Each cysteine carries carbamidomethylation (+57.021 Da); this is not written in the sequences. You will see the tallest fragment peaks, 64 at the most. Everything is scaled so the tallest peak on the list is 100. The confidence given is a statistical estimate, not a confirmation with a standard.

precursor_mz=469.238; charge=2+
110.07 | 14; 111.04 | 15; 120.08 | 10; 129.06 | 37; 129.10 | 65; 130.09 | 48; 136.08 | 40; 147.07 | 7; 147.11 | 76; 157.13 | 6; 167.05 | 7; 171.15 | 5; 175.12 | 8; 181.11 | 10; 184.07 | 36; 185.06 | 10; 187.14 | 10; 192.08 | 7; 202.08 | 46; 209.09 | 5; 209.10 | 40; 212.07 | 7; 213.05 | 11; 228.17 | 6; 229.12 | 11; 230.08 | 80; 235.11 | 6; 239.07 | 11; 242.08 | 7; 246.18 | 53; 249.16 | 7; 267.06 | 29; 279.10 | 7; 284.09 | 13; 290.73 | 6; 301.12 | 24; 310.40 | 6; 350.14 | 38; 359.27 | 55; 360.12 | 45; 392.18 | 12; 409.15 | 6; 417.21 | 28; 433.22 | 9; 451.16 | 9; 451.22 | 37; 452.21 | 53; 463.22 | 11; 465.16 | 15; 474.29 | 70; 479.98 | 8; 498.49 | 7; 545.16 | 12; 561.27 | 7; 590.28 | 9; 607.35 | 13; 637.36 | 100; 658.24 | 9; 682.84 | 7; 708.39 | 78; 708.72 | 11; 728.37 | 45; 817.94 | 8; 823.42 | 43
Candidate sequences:
1. NDAYDLVK (prob. 50%)
2. NDAYDIVK (prob. 50%)
Leucine and isoleucine cannot be told apart here.
Assigned peaks (first sequence): y5+ 637.36 | b2+ 230.08 | y6+ 708.39 | y1+ 147.11 | y4+ 474.29 | y1-H2O+ 129.10 | y3+ 359.27 | y2+ 246.18 | y1-NH3+ 130.09 | a2+ 202.08 | y7+ 823.42 | Imm-Y 136.08 | int DAY 350.14 | b3+ 301.12 | int DAYD 465.16 | b3-NH3+ 284.09 | int YDL 392.18 | int AYDL 463.22 | int DL 229.12 | b2-NH3+ 213.05 | b2-H2O+ 212.07 | int YD 279.10 | int AY 235.11 | y2-H2O+ 228.17

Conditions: Species of origin: Homo sapiens. The experiment used HCD for fragmentation.